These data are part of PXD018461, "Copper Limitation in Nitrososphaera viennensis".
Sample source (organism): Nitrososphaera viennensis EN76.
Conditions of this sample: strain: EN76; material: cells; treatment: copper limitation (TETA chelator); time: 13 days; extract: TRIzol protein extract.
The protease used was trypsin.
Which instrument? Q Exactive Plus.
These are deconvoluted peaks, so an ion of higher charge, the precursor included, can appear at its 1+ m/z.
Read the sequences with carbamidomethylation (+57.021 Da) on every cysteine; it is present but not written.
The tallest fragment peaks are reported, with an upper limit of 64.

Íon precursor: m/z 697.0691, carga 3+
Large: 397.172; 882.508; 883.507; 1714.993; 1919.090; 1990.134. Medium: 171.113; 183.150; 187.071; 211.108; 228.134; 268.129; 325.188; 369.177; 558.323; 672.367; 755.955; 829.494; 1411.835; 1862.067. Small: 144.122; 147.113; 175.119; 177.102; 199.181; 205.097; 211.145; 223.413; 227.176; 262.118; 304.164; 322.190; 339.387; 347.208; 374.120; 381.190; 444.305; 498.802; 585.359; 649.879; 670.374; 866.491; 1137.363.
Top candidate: VAGFGFVIELAGLKGADRLR (almost certain, 99%)
PTMs: none | Formula: C96H157N27O25 | Bonds covered: 11 of 19 | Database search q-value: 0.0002 | Source protein: Adenine phosphoribosyltransferase (apt, A0A060HL96) | Residues: 163-182
Assigned peaks: y1 = 175.119, y3 = 444.305, y11++ = 585.359, y12++ = 649.879, y13 = 1411.835, y14++ = 755.955, y15++ = 829.494, y16 = 1714.993, y17 = 1862.067, y18 = 1919.090, y19 = 1990.134, b2 = 171.113, b3 = 228.134, int(GF-CO) = 177.102, int(AD) = 187.071, int(GF) = 205.097, int(GFG) = 262.118, int(GFV) = 304.164